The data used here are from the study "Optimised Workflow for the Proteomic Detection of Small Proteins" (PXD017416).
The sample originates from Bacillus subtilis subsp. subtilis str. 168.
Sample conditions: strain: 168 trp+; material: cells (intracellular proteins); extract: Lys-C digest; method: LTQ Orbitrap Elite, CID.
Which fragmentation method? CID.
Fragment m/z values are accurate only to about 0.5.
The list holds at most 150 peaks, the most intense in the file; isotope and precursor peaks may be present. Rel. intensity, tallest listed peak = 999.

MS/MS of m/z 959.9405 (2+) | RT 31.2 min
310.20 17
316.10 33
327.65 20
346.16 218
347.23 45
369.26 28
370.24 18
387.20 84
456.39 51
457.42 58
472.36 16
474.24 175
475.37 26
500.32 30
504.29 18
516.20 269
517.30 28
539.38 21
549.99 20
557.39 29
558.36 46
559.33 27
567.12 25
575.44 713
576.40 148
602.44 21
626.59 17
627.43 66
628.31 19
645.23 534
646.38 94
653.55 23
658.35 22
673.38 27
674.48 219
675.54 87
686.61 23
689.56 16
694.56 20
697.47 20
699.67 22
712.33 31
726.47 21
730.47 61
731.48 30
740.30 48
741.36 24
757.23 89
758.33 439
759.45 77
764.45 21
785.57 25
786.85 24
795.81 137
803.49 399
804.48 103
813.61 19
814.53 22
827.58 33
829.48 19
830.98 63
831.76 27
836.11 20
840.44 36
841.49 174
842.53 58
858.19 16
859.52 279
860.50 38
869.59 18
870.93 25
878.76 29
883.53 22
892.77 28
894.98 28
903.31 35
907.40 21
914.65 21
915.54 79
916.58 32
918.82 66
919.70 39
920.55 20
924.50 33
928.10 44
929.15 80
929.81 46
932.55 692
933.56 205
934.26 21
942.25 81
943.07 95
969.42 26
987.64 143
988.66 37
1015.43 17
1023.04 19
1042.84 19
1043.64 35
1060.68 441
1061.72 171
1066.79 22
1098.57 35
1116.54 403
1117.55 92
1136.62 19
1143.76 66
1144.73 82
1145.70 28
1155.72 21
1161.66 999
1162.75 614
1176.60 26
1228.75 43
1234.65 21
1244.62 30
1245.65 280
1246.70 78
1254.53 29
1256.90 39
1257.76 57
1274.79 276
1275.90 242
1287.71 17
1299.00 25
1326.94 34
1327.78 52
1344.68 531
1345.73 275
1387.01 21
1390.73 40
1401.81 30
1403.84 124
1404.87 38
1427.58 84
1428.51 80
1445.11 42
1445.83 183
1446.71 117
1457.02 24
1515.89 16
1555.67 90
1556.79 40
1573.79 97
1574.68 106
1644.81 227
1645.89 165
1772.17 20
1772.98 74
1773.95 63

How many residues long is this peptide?
It has 17 residues.

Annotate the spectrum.
346.16 y3 | 474.24 y4 | 575.44 y5 | 674.48 y6 | 803.49 y7 | 932.55 y8 | 1060.68 y9 | 1161.66 y10 | 1274.79 y11 | 1403.84 y12 | 795.81 y14^2 | 387.20 b4 | 516.20 b5 | 645.23 b6 | 758.33 b7 | 859.52 b8 | 987.64 b9 | 1116.54 b10 | 1245.65 b11 | 1344.68 b12 | 1445.83 b13 | 1573.79 b14 | 1644.81 b15 | 1772.98 b16 | 456.39 y4-18 | 457.42 y4-17 | 557.39 y5-18 | 558.36 y5-17 | 785.57 y7-18 | 914.65 y8-18 | 915.54 y8-17 | 1043.64 y9-17 | 1144.73 y10-17 | 1257.76 y11-17 | 369.26 b4-18 | 627.43 b6-18 | 740.30 b7-18 | 841.49 b8-18 | 969.42 b9-18 | 1098.57 b10-18 | 1427.58 b13-18 | 1555.67 b14-18 | 730.47 a7 | 475.37 y4 M+1 | 517.30 b5 M+1 | 576.40 y5 M+1 | 646.38 b6 M+1 | 675.54 y6 M+1 | 759.45 b7 M+1 | 804.48 y7 M+1 | 860.50 b8 M+1 | 916.58 y8-17 M+1 | 933.56 y8 M+1 | 988.66 b9 M+1 | 1061.72 y9 M+1 | 1117.55 b10 M+1 | 1145.70 y10-17 M+1 | 1162.75 y10 M+1 | 1246.70 b11 M+1 | 1275.90 y11 M+1 | 1345.73 b12 M+1 | 1404.87 y12 M+1 | 1428.51 b13-18 M+1 | 1446.71 b13 M+1 | 1574.68 b14 M+1 | 1645.89 b15 M+1 | 1773.95 b16 M+1

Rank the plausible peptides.
[Gln->pyro-Glu]-QM[Oxidation]AGEEITQEEVTQAQK, 0.99

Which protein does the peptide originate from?
UPF0342 protein YheA (yheA, O07542), residues 56 to 72.

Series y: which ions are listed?
y3, y4, y5, y6, y7, y8, y9, y10, y11, y12 and y14.